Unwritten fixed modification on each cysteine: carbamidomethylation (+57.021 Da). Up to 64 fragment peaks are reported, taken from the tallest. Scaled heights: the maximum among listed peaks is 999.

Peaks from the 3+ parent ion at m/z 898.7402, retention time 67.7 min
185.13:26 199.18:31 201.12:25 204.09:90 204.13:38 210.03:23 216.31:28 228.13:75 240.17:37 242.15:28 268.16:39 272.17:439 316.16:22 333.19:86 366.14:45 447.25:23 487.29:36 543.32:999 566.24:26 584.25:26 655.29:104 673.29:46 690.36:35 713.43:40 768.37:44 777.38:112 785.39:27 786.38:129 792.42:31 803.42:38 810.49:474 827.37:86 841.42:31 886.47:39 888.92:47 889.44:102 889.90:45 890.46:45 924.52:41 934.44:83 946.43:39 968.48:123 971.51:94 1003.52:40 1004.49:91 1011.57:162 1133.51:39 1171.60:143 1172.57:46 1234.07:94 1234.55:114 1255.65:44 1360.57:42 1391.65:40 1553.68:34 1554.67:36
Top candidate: [Acetyl]-WSGQTAICDNGAGYCSNPGIPIGTR (prob. 40%) or something else (prob. 60%)
Annotated peaks:
185.13 26 internal-AI
199.18 31 ?
201.12 25 ?
204.09 90 ?
204.13 38 ?
210.03 23 ?
216.31 28 ?
228.13 75 ?
240.17 37 ?
242.15 28 ?
268.16 39 internal-PGI
272.17 439 y5++
316.16 22 y3-NH3
333.19 86 y3
366.14 45 ?
447.25 23 ?
487.29 36 ?
543.32 999 y5
566.24 26 ?
584.25 26 b5-H2O
655.29 104 b6-H2O
673.29 46 b6
690.36 35 ?
713.43 40 y7
768.37 44 b7-H2O
777.38 112 ?
785.39 27 ?
786.38 129 b7
792.42 31 ?
803.42 38 ?
810.49 474 y8
827.37 86 ?
841.42 31 ?
886.47 39 ?
888.92 47 ?
889.44 102 ?
889.90 45 ?
890.46 45 ?
924.52 41 y9
934.44 83 ?
946.43 39 ?
968.48 123 ?
971.51 94 ?
1003.52 40 ?
1004.49 91 ?
1011.57 162 y10
1133.51 39 ?
1171.60 143 y11
1172.57 46 ?
1234.07 94 ?
1234.55 114 ?
1255.65 44 ?
1360.57 42 b13
1391.65 40 y13
1553.68 34 ?
1554.67 36 ?

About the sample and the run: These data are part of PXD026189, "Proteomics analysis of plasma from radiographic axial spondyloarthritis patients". Organism(s): Homo sapiens. Conditions of this sample: material: depleted plasma; treatment: adalimumab; clinical group: axial spondyloarthritis, non-responder. Protein cleavage by trypsin. Instrument: Q Exactive HF.